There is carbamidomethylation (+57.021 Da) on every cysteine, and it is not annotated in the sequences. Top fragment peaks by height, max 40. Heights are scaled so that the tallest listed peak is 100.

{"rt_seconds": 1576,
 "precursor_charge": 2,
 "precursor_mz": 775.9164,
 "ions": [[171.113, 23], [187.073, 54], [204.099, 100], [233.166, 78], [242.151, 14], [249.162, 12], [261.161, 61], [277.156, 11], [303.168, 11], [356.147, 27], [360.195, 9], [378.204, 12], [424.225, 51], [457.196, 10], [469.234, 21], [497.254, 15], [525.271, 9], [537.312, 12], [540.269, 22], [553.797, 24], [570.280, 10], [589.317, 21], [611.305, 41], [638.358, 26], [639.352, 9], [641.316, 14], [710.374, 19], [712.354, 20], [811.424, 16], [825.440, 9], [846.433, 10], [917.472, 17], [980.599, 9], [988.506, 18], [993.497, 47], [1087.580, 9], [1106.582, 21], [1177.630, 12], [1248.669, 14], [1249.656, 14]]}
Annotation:
mz,ion
204.099,y2+ +AN
303.168,y3+ +V
261.161,b2+ +FI
424.225,b3+ +Y
537.312,b4+ +I
638.358,b5+ +T
993.497,b8+ +PEE
1106.582,b9+ +L
1177.630,b10+ +A
1248.669,b11+ +A
187.073,y2-NH3+
233.166,a2+
171.113,int(AV)
242.151,int(AAV)
249.162,int(IY-CO)
277.156,int(IY)
356.147,int(PEE)
360.195,int(YIT-H2O)
378.204,int(YIT)
457.196,int(TPEE)
469.234,int(PEEL)
540.269,int(PEELA)
611.305,int(PEELAA)
Peptide matches:
1) FIYITPEELAAVAN	99%
Elemental formula: C73H111N15O22; Theoretical neutral mass: 1549.8028 Da; Bonds covered: 9 of 13; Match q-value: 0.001; Source protein: DDRGK domain-containing protein 1 (DDRGK1, Q96HY6); Precursor neutral mass: 1549.818 Da; Cleavage: one end was not made by the enzyme

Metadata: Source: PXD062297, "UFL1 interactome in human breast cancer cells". Sample species: Homo sapiens. Sample details: strain: MDA-MB-231; material: cells; genotype: stable expression of Flag-UFL1; treatment: MG132; anti-Flag pull-down of Flag-UFL1; time: 6 h MG132; extract: anti-Flag immunoprecipitate, in-gel tryptic digest. Peptides were generated by digestion with trypsin. The instrument was Q Exactive, and the fragmentation method was HCD.